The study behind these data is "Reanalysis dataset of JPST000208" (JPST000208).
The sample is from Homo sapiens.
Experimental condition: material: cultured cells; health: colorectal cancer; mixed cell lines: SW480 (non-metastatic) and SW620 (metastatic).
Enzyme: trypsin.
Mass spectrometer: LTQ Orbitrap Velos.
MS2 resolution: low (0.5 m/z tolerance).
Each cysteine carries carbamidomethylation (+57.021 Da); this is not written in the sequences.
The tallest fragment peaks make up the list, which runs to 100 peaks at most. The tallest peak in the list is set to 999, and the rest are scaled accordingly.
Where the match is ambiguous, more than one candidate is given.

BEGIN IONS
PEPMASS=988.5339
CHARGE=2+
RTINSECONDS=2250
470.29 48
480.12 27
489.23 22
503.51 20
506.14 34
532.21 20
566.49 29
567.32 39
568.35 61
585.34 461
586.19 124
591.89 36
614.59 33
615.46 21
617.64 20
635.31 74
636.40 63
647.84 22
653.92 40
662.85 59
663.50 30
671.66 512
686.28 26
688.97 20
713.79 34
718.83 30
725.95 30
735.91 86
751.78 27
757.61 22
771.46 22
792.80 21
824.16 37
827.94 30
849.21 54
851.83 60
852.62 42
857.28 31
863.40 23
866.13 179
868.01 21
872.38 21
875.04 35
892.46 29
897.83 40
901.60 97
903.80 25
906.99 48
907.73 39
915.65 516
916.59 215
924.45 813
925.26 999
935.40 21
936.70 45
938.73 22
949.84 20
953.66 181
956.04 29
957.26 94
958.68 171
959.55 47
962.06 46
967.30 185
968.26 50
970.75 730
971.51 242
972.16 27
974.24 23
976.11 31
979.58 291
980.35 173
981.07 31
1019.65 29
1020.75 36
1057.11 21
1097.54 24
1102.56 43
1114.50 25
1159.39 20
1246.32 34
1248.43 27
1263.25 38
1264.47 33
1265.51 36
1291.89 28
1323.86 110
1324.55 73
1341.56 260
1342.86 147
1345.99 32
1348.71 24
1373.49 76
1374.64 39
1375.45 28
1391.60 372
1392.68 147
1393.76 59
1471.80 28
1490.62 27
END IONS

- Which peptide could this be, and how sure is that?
  RANKDATAERIDEFIVK
Est. probability: 99%
Lower-ranked matches: none close

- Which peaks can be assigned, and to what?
  489.23 y4-NH3, 506.14 y4, 585.34 b5, 586.19 b5+i, 635.31 y5, 671.66 b12(2+), 735.91 b13(2+), 863.40 y7, 866.13 b15(2+) or y15-H2O(2+), 901.60 y16-H2O(2+), 915.65 b16(2+), 957.26 b9, 979.58 p-H2O(2+), 1324.55 b12-NH3, 1341.56 b12, 1391.60 y12, 1392.68 y12+i

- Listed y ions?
  y4, y5, y7 and y12.

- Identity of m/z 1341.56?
  It is b12 at m/z 1341.56: the first 12 residues (RANKDATAERID), charge 1+.

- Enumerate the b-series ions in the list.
  b5, b9, b12, b13 and b16.